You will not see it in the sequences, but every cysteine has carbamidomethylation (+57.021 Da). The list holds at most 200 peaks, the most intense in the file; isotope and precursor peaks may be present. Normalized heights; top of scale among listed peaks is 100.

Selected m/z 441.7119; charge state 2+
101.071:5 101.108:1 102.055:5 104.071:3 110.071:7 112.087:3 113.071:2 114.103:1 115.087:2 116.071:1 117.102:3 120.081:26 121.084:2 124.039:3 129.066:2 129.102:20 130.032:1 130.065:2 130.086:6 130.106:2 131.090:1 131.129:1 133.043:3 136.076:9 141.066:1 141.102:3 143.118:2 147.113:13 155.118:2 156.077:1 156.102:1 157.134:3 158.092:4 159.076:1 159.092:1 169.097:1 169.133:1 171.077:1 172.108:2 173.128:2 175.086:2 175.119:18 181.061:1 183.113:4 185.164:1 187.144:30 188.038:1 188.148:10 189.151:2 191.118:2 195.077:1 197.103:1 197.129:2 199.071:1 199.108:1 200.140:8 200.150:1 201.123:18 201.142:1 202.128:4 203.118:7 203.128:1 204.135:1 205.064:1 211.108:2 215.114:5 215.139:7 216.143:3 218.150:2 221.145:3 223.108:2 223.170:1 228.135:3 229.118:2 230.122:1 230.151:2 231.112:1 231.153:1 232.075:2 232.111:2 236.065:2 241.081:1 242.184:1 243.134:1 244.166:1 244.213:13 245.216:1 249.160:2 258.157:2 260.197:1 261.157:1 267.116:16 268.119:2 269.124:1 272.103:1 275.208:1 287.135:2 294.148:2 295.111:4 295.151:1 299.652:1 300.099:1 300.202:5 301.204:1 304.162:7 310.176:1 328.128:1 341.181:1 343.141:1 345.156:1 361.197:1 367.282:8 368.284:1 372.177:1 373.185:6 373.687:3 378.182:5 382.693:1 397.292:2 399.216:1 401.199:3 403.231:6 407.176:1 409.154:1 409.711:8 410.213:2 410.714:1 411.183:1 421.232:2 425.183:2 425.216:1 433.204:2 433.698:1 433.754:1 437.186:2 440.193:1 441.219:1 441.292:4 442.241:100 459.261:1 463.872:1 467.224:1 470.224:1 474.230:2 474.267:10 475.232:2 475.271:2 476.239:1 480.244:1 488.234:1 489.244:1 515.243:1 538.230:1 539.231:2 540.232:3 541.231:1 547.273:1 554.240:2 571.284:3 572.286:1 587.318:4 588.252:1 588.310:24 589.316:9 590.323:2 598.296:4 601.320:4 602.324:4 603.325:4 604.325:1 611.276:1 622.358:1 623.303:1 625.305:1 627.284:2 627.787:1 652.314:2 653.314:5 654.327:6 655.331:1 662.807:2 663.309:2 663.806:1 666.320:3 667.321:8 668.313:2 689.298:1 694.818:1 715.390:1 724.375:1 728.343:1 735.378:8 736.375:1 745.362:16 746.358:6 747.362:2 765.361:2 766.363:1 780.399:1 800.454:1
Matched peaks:
imm. E: 102.055
imm. R-NH3: 112.087
imm. F: 120.081
imm. F M+1: 121.084
y1-NH3: 158.092
y1: 175.119
b2-CH4SO: 231.112
a2: 267.116
a2 M+1: 268.119
y2-NH3: 287.135
b2: 295.111
y2: 304.162
b3-CH4SO: 345.156
y3: 403.231
b3: 409.154
p-CH4SO 2+: 409.711
p-CH4SO 2+ M+1: 410.213
p-CH4SO 2+ M+2: 410.714
y4: 474.267
y4 M+1: 475.271
y5-NH3: 571.284
y5-NH3 M+1: 572.286
y5: 588.310
y5 M+1: 589.316
y5 M+2: 590.323
y6: 735.378
y6 M+1: 736.375
Peptide call: M(+15.99)FNAVER
P(correct): 99%
Precursor error: +3.1 ppm; Explained intensity: 23%; Cleavages seen: 6 of 6; Protein's organism: Entamoeba histolytica; Neutral mass: 881.409 Da; Order not shown by the fragments: none

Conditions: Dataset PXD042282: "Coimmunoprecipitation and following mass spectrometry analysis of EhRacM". Taxon: Entamoeba histolytica HM-1:IMSS. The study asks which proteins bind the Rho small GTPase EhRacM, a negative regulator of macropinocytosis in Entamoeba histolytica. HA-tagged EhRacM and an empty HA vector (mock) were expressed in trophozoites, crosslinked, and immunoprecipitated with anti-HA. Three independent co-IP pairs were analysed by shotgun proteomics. Peptides were generated by digestion with trypsin. Recorded on Orbitrap Fusion Lumos.